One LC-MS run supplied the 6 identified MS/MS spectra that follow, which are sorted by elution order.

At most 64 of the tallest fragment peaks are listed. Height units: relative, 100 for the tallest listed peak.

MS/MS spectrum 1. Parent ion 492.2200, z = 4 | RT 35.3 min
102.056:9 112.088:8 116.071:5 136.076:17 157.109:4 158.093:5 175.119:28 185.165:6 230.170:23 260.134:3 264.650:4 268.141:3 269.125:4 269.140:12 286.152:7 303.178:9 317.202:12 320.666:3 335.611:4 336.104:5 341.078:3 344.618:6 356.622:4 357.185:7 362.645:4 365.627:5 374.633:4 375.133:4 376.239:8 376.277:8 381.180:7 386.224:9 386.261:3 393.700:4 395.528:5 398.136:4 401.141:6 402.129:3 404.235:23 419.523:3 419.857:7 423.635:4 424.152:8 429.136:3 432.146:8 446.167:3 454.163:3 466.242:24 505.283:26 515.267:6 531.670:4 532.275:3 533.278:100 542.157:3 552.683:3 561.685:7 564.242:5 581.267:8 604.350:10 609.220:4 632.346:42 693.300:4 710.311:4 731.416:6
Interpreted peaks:
y1	175.12
y2	303.18
y3	466.24
y4	581.27
y5	710.31
y6++	432.15
y9++	561.69
b1	317.20
b2	404.24
b3	533.28
b4	632.35
b5	731.42
y1-H2O	157.11
y1-NH3	158.09
y2-NH3	286.15
y4-NH3	564.24
y6-NH3++	423.64
y9-H2O++	552.68
y10-H2O++	609.22
b2-H2O	386.22
b3-H2O	515.27
a2	376.24
a3	505.28
a4	604.35
Imm-E	102.06
Imm-R-NH3	112.09
Imm-Y	136.08
tag ion	230.17
Possible sequences:
  [TMT6plex]-SSEVVLSGDDEDYQR and a calcium ion in place of two protons (+37.947 Da), position not fixed by the fragments, 90%
Protein match: AHNAK nucleoprotein (Ahnak, E9Q616); Location: 110-124

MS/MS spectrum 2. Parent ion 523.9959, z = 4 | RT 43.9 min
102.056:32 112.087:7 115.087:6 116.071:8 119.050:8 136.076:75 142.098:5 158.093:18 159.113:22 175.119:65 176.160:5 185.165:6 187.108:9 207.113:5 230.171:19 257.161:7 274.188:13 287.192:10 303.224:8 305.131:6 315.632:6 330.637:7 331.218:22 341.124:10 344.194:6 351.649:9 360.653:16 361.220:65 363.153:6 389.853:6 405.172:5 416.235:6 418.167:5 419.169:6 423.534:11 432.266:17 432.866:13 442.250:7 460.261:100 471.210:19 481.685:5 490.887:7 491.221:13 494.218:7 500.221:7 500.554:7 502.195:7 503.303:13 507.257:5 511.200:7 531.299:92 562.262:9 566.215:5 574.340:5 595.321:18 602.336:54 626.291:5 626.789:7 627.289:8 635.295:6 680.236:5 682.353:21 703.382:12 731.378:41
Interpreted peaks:
y1	175.12
y2	274.19
y3	361.22
y5	595.32
y6	682.35
y7++	418.17
y9++	511.20
b1	331.22
b2	460.26
b3	531.30
b4	602.34
b5	731.38
y1-NH3	158.09
y2-NH3	257.16
y3-NH3	344.19
y4-NH3	507.26
y9-H2O++	502.20
b2-H2O	442.25
a1	303.22
a2	432.27
a3	503.30
a4	574.34
a5	703.38
int. SV-CO	159.11
int. SV	187.11
Imm-E	102.06
Imm-R-NH3	112.09
Imm-Y	136.08
tag ion	230.17
Possible sequences:
  [TMT6plex]-TEAAEIVEGEDSAYSVR with a calcium ion in place of two protons (+37.947 Da); the site is not settled, 90%
Protein match: Filamin-C (Flnc, Q8VHX6); Location: 2262-2278

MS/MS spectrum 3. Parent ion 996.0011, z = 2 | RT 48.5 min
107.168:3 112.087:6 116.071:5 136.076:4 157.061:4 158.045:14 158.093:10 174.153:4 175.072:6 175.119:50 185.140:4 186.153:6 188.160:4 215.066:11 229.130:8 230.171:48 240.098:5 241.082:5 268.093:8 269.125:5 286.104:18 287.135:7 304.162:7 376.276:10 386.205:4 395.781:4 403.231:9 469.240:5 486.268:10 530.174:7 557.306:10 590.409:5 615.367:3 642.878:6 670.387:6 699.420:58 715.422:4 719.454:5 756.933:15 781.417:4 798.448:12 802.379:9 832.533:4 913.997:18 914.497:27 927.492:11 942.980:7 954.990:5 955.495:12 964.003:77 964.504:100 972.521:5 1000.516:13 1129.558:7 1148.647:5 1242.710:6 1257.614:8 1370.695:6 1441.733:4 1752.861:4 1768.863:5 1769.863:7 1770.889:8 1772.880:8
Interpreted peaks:
y1	175.12
y2	304.16
y3	403.23
b6	1000.52
b7	1129.56
b8	1257.61
b9	1370.70
b10	1441.73
y1-NH3	158.09
y2-NH3	287.14
y3-NH3	386.21
y4-CH4SO	486.27
y5-CH4SO	557.31
y6-CH4SO	670.39
y7-CH4SO	798.45
y8-CH4SO	927.49
a6	972.52
parent-CH4SO++	964.00
Imm-R-NH3	112.09
tag ion	230.17
parent-CH4SO++ M+1	964.50
Possible sequences:
  [TMT6plex]-GQEDLK[Succinyl]EQLAM[Oxidation]VER, 90%
Mods: a TMT 6/10/11-plex tag on the N-terminus, succinylation on K6 and oxidation on M11; Precursor error: -0.2 ppm

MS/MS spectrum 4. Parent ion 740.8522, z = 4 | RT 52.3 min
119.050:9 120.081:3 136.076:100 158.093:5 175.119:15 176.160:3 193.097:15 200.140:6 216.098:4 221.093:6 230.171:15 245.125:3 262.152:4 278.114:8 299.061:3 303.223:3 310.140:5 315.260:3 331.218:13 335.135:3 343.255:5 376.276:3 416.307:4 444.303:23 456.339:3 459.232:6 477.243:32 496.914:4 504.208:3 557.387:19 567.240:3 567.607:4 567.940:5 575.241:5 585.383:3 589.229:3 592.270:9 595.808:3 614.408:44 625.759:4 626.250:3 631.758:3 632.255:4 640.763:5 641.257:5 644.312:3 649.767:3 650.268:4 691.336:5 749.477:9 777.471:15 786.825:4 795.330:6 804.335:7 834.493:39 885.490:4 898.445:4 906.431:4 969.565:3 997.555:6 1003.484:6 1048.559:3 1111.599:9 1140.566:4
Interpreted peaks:
y1	175.12
y2	262.15
y4	477.24
y5	592.27
y6	691.34
y8	906.43
y9	1003.48
y11++	649.77
y14++	804.34
b1	331.22
b2	444.30
b3	557.39
b4	614.41
b5	777.47
b6	834.49
b7	997.56
b8	1111.60
y1-NH3	158.09
y2-NH3	245.13
y4-H2O	459.23
y5-NH3	575.24
y11-H2O++	640.76
y11-NH3++	641.26
y14-H2O++	795.33
a1	303.22
a2	416.31
a5	749.48
a7	969.57
int. GY-CO	193.10
int. SQ	216.10
int. GY	221.09
int. YN	278.11
int. PPD	310.14
int. GYN	335.14
Imm-Y	136.08
tag ion	230.17
y11++ M+1	650.27
Possible sequences:
  [TMT6plex]-TLLGYGYNIEPPDQEPSQVDSQSR + a calcium ion in place of two protons (+37.947 Da) (site open), 90%
Protein match: Ryanodine receptor 1 (Ryr1, E9PZQ0); Location: 1046-1069

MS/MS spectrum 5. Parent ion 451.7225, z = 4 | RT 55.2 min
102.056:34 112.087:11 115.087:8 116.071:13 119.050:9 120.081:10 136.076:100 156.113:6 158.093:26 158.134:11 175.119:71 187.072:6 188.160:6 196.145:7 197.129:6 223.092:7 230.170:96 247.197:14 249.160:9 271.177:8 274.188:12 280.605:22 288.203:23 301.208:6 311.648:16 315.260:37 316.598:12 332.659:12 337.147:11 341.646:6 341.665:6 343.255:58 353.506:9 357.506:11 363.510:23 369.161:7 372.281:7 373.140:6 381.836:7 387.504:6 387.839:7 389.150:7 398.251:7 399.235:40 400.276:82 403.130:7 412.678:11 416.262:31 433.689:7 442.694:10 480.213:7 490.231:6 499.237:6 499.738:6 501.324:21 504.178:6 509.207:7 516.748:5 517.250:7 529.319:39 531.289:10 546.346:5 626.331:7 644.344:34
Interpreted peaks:
y1	175.12
y2	288.20
y3	416.26
y4	531.29
y7++	442.69
y8++	499.24
b1	343.26
b2	400.28
b3	529.32
b4	644.34
y1-NH3	158.09
y2-NH3	271.18
y3-H2O	398.25
y3-NH3	399.24
y7-H2O++	433.69
y8-H2O++	490.23
b4-H2O	626.33
a1	315.26
a2	372.28
a3	501.32
int. GE	187.07
Imm-E	102.06
Imm-R-NH3	112.09
Imm-Y	136.08
tag ion	230.17
y8++ M+1	499.74
Possible sequences:
  [TMT6plex]-IGEDYISDLDQLR + a calcium ion in place of two protons (+37.947 Da) (site open), 90%
Protein match: Glycogen phosphorylase, muscle form (Pygm, Q9WUB3); Location: 508-520

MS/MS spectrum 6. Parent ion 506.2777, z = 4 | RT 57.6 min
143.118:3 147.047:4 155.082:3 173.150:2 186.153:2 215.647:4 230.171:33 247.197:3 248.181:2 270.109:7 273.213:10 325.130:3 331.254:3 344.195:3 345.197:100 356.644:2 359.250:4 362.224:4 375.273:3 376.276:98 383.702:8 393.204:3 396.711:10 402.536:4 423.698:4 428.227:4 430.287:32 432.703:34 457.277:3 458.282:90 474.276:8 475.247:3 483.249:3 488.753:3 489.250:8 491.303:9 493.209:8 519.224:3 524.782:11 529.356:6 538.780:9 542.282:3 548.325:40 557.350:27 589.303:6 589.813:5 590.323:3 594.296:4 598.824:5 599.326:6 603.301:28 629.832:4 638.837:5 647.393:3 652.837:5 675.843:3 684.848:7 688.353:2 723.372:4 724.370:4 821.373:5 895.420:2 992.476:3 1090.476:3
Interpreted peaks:
y1	376.28
y2	491.30
y3	548.33
y4	647.39
y8++	542.28
y9++	598.82
y11++	684.85
b1	345.20
b2	458.28
b3	557.35
y1-NH3	359.25
y2-NH3	474.28
y9-H2O++	589.81
y11-H2O++	675.84
y12-H2O++	724.37
a2	430.29
a3	529.36
int. PG	155.08
int. PGD	270.11
tag ion	230.17
y9++ M+1	599.33
Possible sequences:
  [TMT6plex]-DIVPGDIVEVAVGDK[TMT6plex] plus a calcium ion in place of two protons (+37.947 Da), site not determined, 90%

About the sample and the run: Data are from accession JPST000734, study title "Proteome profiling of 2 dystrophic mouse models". organism=Mus musculus. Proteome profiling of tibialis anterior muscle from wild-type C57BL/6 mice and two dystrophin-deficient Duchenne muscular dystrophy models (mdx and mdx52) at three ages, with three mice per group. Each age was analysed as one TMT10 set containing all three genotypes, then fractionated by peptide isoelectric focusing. Recorded for this sample: strain: C57BL/6 background; material: tibialis anterior muscle; health: mixed: healthy and Duchenne muscular dystrophy models; time: 80 weeks of age; multiplexed genotypes: wild type, mdx, mdx52 (3 mice each); fraction: IEF fraction 02. Digestion of the proteins employed trypsin. MS2 spectra: HCD, acquired on Q Exactive.